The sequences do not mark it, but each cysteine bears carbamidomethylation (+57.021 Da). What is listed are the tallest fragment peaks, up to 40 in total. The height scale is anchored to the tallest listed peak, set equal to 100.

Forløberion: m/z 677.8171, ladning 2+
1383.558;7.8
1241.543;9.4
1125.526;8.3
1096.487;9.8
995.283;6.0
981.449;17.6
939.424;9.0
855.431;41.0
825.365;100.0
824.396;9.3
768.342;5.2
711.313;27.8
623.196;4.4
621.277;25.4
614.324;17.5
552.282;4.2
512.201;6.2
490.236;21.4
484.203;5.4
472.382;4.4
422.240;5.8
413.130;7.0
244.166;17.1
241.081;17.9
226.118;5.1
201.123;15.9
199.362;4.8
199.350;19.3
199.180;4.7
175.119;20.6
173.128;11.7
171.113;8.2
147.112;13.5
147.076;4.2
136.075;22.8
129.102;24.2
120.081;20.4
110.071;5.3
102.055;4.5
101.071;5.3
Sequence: IGSSADICEFQK - very high, 99%
Elemental formula: C57H91N15O21S
Precursor error: -2.8 ppm
Cleavages seen: 7 of 11
Measured neutral mass: 1353.620 Da
Peak labels:
* 101.071 = imm. Q
* 102.055 = imm. E
* 120.081 = imm. F
* 129.102 = y1-H2O
* 147.112 = y1
* 171.113 = b2
* 422.240 = y3
* 621.277 = y11^2
* 711.313 = y5
* 824.396 = y6
* 939.424 = y7
* 1241.543 = y11
Probable second peptide in the scan: EEDGVGFMGGSNR, 2+, precursor 677.79. Ions: y1 175.119, y5 490.236, y7 768.342, y8 825.365, y11 1096.487

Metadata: Derived from Schistosoma mansoni. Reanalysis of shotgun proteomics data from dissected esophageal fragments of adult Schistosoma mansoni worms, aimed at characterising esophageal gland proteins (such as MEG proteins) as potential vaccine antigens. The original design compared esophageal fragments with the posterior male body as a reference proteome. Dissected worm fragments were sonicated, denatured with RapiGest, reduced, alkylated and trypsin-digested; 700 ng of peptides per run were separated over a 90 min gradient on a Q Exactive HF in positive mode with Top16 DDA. Digestion protease: trypsin. Measured on Q Exactive HF.